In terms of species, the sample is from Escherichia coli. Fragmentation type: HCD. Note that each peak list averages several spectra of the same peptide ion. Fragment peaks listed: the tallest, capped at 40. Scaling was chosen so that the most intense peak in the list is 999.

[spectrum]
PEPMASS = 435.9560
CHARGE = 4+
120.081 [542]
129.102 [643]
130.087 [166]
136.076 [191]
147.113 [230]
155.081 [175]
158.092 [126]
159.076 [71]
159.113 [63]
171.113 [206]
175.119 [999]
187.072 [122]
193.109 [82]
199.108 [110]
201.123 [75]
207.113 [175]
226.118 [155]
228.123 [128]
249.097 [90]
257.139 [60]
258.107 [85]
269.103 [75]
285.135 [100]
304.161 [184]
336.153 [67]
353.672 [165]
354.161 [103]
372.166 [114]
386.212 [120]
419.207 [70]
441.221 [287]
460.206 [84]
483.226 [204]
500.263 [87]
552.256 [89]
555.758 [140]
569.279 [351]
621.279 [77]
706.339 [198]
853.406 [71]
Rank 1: KSFHMGEAFHQHER
Certainty: very high
Mods: none
Chemical formula: C76H109N25O21S
Matched intensity: 61%
Source protein: Alpha-D-glucose 1-phosphate phosphatase YihX (yihX, P0A8Y3)
Position in protein: 36-49
Taxon: Escherichia coli
Ions assigned: imm(F) = 120.081, y1-NH3+ = 158.092, int(GE-CO) = 159.076, y1+ = 175.119, int(GE) = 187.072, b2-NH3+ = 199.108, int(FH-CO) = 257.139, int(GEA) = 258.107, int(HM) = 269.103, int(FH) = 285.135, y2+ = 304.161, b6-NH3++ = 336.153, y5++ = 353.672, int(SFH-H2O) = 354.161, int(SFH) = 372.166, y3+ = 441.221, y11+++ = 460.206, b4+ = 500.263, y4-NH3+ = 552.256, y9++ = 555.758, y4+ = 569.279, y10++ = 621.279, y5+ = 706.339, y6+ = 853.406